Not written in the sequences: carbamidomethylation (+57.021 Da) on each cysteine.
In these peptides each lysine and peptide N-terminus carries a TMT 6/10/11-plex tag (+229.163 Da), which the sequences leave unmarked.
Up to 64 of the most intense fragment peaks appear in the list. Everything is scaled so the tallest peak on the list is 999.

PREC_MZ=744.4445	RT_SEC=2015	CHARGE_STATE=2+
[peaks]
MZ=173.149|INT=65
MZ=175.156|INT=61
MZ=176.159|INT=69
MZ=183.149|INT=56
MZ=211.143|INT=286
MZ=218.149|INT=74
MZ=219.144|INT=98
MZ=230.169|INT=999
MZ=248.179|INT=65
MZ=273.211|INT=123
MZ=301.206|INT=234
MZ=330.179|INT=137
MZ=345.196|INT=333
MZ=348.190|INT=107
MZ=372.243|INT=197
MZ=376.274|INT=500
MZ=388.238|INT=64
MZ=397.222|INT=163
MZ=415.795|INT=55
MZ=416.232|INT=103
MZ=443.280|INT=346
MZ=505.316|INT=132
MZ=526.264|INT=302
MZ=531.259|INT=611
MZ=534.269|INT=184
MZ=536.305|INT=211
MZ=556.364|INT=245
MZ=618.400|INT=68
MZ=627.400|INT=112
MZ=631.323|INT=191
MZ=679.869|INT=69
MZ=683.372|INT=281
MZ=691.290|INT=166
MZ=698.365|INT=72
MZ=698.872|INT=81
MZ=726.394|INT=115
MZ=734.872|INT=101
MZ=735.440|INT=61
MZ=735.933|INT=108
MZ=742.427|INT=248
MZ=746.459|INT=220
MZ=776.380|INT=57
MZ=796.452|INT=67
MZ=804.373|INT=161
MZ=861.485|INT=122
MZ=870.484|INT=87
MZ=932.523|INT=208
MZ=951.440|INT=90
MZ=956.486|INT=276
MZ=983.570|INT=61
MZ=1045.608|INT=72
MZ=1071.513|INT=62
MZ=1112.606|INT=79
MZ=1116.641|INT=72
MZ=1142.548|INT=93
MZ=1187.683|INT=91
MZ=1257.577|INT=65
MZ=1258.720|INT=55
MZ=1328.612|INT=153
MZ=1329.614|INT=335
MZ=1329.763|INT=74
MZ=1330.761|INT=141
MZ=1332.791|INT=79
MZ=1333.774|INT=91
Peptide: AAAIADQLEK (0.99)
Molecular formula: C60[13C]8H116N14[15N]2O20
Precursor mass error: -1.1 ppm
Matched intensity: 43%
Cleavages seen: 9 of 9
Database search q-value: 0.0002
From protein: Ribosome-binding ATPase YchF (ychF, A0A6P1ZN81)
Order not fixed by the main ion series: none
Peak identities: 230.169: tag ion; 273.211: a1; 301.206: b1; 372.243: b2; 376.274: y1; 443.280: b3; 505.316: y2; 556.364: b4; 618.400: y3; 627.400: b5; 735.440: precursor-18(2+); 735.933: precursor-17(2+); 742.427: b6; 746.459: y4; 861.485: y5; 870.484: b7; 932.523: y6; 983.570: b8; 1045.608: y7; 1112.606: b9; 1116.641: y8; 1187.683: y9
Apparently also in the isolation window: DADCIFCK (2+, m/z 743.88): 416.232: b2; 531.259: b3; 536.305: y2; 683.372: y3; 691.290: b4; 796.452: y4; 804.373: b5; 951.440: b6; 956.486: y5; 1071.513: y6; 1142.548: y7

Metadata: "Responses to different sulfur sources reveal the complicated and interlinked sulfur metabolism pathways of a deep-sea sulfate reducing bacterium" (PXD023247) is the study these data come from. Species of origin: Oceanidesulfovibrio marinus. Sample details: run type: fraction series; strain: CS1; material: cells. Protease used: trypsin. Mass spectrometer Q Exactive Plus, fragmentation HCD.